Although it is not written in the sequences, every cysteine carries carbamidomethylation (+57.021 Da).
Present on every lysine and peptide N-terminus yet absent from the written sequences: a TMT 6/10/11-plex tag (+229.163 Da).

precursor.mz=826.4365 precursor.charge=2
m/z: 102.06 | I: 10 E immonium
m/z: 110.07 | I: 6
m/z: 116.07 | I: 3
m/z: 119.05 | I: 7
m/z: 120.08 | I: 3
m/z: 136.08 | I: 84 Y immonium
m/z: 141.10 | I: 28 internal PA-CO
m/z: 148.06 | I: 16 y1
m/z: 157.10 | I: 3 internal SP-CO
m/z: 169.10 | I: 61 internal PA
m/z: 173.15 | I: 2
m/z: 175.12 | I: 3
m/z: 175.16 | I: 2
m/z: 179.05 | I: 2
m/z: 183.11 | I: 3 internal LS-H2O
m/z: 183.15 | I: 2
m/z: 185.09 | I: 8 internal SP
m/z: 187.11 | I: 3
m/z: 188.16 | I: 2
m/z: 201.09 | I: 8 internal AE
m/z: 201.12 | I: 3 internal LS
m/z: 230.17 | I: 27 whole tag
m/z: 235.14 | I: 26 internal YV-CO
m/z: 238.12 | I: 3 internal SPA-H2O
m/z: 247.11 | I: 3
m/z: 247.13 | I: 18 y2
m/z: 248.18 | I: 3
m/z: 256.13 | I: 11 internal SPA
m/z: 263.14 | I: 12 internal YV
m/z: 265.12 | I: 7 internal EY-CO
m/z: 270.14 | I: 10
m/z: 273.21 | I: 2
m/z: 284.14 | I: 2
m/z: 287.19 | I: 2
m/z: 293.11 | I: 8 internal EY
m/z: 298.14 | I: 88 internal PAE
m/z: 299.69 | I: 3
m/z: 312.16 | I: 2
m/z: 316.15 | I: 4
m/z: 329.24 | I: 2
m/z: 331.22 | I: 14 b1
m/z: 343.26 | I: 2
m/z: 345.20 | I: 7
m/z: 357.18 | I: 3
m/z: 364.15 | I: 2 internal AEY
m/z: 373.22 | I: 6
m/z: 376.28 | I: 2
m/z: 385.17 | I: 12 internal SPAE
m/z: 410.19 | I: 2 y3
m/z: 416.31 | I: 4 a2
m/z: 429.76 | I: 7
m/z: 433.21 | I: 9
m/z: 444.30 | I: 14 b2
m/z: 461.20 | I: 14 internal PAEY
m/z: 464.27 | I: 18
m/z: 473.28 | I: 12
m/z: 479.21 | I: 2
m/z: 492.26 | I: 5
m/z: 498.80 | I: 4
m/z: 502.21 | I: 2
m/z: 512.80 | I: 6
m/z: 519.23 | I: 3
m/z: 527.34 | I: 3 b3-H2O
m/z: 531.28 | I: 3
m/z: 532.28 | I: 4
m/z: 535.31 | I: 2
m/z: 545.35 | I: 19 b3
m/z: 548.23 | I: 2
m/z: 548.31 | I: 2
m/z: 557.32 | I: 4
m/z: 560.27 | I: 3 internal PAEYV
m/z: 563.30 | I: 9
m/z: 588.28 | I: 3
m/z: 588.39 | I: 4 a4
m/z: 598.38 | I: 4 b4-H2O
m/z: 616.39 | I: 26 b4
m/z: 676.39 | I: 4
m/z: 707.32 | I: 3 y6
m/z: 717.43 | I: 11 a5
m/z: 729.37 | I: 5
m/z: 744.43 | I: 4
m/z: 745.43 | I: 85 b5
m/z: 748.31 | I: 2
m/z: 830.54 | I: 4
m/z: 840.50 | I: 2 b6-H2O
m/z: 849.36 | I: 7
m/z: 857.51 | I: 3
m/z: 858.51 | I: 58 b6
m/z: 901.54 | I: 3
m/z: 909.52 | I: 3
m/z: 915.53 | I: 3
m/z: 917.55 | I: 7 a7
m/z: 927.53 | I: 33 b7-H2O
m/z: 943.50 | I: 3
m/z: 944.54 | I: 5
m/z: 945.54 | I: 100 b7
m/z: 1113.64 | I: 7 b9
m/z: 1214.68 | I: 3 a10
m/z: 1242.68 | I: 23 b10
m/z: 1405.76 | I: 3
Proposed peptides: {"TITAELSPAEYVE": "confident, 99%"}
PTMs: only the fixed ones
Elemental formula: C71[13C]4H119N14[15N]O26
Precursor error: +1.8 ppm
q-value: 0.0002
Precursor neutral mass: 1650.858 Da
Cleavage: one end was not made by the enzyme
Residues the ladder does not order: P8-A9

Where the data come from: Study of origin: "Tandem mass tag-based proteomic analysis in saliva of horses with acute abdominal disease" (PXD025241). Origin (species): Equus caballus. Sample conditions: material: saliva; mixed conditions: acute abdominal disease and healthy horses with pooled internal standard. Digested with trypsin. Instrument used: Q Exactive Plus.